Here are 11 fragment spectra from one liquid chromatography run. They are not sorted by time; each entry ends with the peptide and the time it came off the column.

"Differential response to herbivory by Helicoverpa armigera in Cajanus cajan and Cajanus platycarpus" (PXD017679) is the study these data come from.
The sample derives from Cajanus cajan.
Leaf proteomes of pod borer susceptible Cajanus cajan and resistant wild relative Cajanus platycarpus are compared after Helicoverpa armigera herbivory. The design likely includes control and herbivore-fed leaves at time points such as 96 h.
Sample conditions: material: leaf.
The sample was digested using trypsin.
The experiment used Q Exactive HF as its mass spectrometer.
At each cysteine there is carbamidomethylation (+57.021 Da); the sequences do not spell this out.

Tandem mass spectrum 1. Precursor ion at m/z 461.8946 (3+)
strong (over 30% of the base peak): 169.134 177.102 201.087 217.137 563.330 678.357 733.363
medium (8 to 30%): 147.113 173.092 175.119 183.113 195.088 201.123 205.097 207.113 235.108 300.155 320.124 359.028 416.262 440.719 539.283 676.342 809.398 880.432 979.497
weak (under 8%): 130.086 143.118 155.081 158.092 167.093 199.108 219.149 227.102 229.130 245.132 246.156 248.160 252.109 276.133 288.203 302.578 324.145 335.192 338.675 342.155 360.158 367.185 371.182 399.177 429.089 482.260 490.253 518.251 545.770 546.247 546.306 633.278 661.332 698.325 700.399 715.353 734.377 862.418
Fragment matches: a2 (177.102), y7 (733.363), y5 (539.283), y8 (880.432), b2 (205.097), y6 (676.342), y8^2 (440.719), y1 (147.113), y9 (979.497), internal-AEV (300.155), y6^2 (338.675), internal-FGHG (399.177), y1-NH3 (130.086), y3 (335.192), y9^2 (490.253), y7^2 (367.185), y4 (482.260), internal-FGH (342.155), y2 (248.160), y8-H2O (862.418), y10-H2O^2 (545.770), b3 (276.133), internal-GHG (252.109), y7-H2O (715.353)
Matches: {"GFAEVFGHGFSTK": "very high"}
tR = 72.2 min

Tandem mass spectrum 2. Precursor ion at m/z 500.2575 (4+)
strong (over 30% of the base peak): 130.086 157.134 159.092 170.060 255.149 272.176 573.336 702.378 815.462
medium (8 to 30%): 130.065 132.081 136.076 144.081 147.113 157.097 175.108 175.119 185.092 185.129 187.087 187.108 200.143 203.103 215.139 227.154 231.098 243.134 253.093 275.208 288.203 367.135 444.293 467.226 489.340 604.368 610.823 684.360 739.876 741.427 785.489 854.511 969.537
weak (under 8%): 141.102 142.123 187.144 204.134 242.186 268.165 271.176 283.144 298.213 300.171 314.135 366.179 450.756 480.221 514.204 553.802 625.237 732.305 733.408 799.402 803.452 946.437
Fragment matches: imm. W (159.092), a2 (272.176), y1-NH3 (130.086), y12^2 (684.360), y1 (147.113), y11^2 (610.823), y5 (604.368), y6 (741.427), y2 (275.208), y4 (489.340), internal-GGHD (367.135), y7 (854.511), internal-IHDT (467.226), y8 (969.537), y13-H2O^2 (739.876), y14^2 (799.402), internal-HDI (366.179), y9^2 (553.802), b2 (300.171)
Matches: {"WITTEFGGHDIHDTLKK": "very high"}
tR = 60.7 min

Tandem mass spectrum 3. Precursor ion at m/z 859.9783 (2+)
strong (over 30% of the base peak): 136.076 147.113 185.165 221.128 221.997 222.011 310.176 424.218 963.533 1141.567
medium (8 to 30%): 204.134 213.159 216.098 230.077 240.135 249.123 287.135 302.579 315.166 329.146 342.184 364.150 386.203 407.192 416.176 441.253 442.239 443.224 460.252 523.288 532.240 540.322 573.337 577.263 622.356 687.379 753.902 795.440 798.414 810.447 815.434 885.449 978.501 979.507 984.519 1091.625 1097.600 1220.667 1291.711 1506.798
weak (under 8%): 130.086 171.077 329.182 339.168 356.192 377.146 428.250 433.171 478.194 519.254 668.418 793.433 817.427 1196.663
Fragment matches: y8 (963.533), a2 (185.165), y2 (310.176), y3 (424.218), imm. Y (136.076), y1 (147.113), y4 (523.288), y14 (1506.798), y14^2 (753.902), internal-SGA (216.098), b2 (213.159), y9 (1091.625), y11 (1291.711), internal-PMIV (441.253), internal-PMI (342.184), b10 (984.519), internal-SGAA (287.135), b11 (1097.600), y3-NH3 (407.192), internal-PMIVV (540.322), internal-GAAE (329.146), y5 (622.356), y10 (1220.667), y15^2 (810.447), internal-AEK (329.182), b5 (428.250), y1-NH3 (130.086), b12 (1196.663)
Matches: {"VISGAAEKPMIVVNYK": "very high"}
Probable second peptide in the scan: TFDNVYYQNLQQGK, charge 2, m/z 859.41; its peaks: y2 (204.134), b2 (249.123), b3 (364.150), y4 (460.252), b4 (478.194), y5 (573.337), b5 (577.263), y6 (687.379), y7 (815.434), y8 (978.501), y9 (1141.567)
tR = 61.8 min

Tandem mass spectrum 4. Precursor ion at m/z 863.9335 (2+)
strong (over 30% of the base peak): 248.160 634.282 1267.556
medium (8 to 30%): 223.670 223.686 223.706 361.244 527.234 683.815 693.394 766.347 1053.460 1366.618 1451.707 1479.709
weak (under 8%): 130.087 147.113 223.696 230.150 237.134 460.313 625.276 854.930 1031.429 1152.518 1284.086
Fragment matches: b11^2 (634.282), b11 (1267.556), y2 (248.160), b12 (1366.618), y3 (361.244), b13 (1479.709), a13 (1451.707), b9 (1053.460), b6 (766.347), b12^2 (683.815), b9^2 (527.234), y1 (147.113), y2-H2O (230.150), precursor-H2O^2 (854.930), y4 (460.313), b2 (237.134), y1-NH3 (130.087), b10 (1152.518), b11-H2O^2 (625.276)
Matches: {"VHEREDTGEVDVLTK": "very high"}
tR = 39.0 min

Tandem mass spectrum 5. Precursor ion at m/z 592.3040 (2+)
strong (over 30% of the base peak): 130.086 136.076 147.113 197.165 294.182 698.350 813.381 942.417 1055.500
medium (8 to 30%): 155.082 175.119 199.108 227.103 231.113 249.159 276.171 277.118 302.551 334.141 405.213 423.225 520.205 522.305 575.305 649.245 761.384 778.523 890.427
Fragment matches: y2 (294.182), y8 (942.417), y1 (147.113), y9 (1055.500), y6 (698.350), y1-NH3 (130.086), y7 (813.381), internal-FE (277.118), b8 (890.427), y3-H2O (405.213), y3 (423.225), b7 (761.384), internal-GFE (334.141), y2-H2O (276.171)
Matches: {"KLEDAGFEFK": "very high"}
tR = 55.1 min

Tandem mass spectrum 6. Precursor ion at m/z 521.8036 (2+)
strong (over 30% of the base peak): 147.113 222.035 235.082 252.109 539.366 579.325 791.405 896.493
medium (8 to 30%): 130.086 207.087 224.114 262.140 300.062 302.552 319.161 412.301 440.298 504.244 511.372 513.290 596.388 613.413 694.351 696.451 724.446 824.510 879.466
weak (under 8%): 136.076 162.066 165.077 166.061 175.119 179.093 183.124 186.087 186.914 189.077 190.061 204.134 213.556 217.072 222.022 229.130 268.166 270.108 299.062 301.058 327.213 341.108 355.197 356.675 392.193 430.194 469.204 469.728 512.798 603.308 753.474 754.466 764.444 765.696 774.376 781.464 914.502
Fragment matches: b9 (896.493), b5 (539.366), y1 (147.113), a5 (511.372), b6 (596.388), y1-NH3 (130.086), b4 (440.298), a7 (696.451), y5 (504.244), y3 (319.161), precursor-NH3^2 (513.290), b9-NH3 (879.466), b7 (724.446), y2 (262.140), a4 (412.301), b8 (781.464), precursor-H2O^2 (512.798), y4-NH3 (430.194), b3 (327.213), b8-NH3 (764.444), a8 (753.474), y6 (603.308)
Matches: {"RAVLVGQGDK": "very high"}
tR = 24.2 min

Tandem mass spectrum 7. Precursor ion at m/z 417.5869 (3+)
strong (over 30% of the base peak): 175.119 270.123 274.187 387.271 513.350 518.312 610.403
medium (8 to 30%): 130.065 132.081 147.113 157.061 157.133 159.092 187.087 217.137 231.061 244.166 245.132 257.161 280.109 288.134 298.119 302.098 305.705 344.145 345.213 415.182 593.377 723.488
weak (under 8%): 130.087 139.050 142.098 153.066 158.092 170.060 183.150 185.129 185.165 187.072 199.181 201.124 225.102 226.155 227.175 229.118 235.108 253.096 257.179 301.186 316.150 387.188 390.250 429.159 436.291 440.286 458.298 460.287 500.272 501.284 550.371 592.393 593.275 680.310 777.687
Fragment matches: y5 (610.403), y1 (175.119), y4 (513.350), internal-ADD (302.098), y5^2 (305.705), a2 (157.133), b4 (415.182), internal-DDL (344.145), y5-NH3 (593.377), y6 (723.488), a4 (387.188), y4^2 (257.179), b2 (185.129), y1-NH3 (158.092), internal-PPIK (436.291)
Matches: {"LADDLIPPIKR": "very high"}
tR = 66.5 min

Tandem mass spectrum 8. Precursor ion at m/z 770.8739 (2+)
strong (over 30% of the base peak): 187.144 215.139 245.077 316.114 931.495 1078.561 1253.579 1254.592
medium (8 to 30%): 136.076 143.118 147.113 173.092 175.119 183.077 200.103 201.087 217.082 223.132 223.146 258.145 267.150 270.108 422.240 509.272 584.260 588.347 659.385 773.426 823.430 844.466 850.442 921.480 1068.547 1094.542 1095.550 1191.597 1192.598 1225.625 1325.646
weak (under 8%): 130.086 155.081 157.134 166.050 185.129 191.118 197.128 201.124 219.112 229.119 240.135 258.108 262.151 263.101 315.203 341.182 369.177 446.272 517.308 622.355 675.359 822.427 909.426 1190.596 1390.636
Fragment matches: y10 (931.495), y11 (1078.561), b2 (245.077), b3 (316.114), y9 (844.466), y8 (773.426), a2 (217.082), y12 (1225.625), y1 (175.119), y6 (588.347), y7 (659.385), y5 (517.308), y2 (262.151), y4 (446.272)
Matches: {"DEAFFSANAAALASR": "very high"}
tR = 78.2 min

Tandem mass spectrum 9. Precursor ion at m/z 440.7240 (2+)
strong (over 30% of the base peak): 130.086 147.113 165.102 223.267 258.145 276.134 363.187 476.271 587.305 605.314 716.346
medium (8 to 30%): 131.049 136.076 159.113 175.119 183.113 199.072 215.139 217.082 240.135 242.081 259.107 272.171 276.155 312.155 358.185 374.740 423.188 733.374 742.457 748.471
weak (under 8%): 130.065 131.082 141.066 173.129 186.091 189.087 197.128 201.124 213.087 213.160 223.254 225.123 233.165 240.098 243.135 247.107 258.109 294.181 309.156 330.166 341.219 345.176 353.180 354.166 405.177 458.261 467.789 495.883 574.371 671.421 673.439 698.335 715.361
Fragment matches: y6-NH3 (716.346), y3 (363.187), y1 (147.113), y5 (605.314), y1-NH3 (130.086), y4 (476.271), y5-H2O (587.305), y2-H2O (258.145), b2 (276.134), b2-NH3 (259.107), y2 (276.155), y6 (733.374), internal-LS-H2O (183.113), internal-EL-CO (215.139), internal-SE-H2O (199.072), internal-SE (217.082), y6-H2O^2 (358.185), internal-ELS-H2O (312.155), internal-QE-H2O (240.098), y6-H2O (715.361), y3-H2O (345.176), internal-QE (258.109), internal-EL (243.135), internal-LS (201.124), internal-SE-CO (189.087), internal-ELS (330.166), y4-H2O (458.261), internal-EL-H2O (225.123), internal-LS-CO (173.129), b3 (405.177)
Matches: {"FQELSEK": "very high"}
tR = 32.6 min

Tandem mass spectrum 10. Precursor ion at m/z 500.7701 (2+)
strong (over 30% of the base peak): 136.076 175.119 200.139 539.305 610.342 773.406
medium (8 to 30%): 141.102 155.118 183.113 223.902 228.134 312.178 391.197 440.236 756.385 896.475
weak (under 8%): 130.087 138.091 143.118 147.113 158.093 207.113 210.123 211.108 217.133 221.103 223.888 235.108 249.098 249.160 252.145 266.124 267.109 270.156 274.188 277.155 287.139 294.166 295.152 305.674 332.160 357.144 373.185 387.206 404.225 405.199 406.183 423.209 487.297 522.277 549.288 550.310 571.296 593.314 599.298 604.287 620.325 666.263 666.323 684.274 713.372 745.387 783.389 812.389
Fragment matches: y6 (773.406), a2 (200.139), y5 (610.342), y1 (175.119), imm. Y (136.076), y4 (539.305), y3 (440.236), b2 (228.134), y6-NH3 (756.385), b3 (391.197), y2 (312.178), y2-NH3 (295.152), internal-YA (235.108), y5-NH3 (593.314), internal-YA-CO (207.113), y5^2 (305.674), y3-NH3 (423.209), y1-NH3 (158.093), y6^2 (387.206), internal-LY-CO (249.160), b7-NH3^2 (405.199), y4-NH3 (522.277), b2-NH3 (211.108), internal-QH (266.124), y2-H2O (294.166), b3-H2O (373.185), y4^2 (270.156), internal-LY (277.155), b2-H2O (210.123)
Matches: {"NLYAVQHR": "very high"}
tR = 29.1 min

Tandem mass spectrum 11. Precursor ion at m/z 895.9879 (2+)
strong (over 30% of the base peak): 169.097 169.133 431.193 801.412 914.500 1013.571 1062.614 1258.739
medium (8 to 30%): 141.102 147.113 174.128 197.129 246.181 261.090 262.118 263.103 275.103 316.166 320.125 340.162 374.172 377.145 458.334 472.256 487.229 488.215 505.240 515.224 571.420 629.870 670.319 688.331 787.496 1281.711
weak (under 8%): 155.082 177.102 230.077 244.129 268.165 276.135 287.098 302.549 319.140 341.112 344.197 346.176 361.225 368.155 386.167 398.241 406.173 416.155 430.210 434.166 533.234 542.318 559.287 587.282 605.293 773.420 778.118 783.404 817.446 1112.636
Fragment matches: y11 (1258.739), y9 (1062.614), internal-PVFQSE (688.331), b4 (377.145), internal-PVFQ (472.256), a6 (505.240), b6-H2O (515.224), internal-GFD (320.125), b3 (262.118), y7 (787.496), y5 (571.420), y11^2 (629.870), y4 (458.334), y1 (147.113), y2 (246.181), b5 (434.166), internal-PVFQS (559.287), internal-PVF (344.197), a5 (406.173), b6 (533.234), b5-H2O (416.155)
Matches: {"GGFDGVPVFQSELLVVK": "very high"}
tR = 106.2 min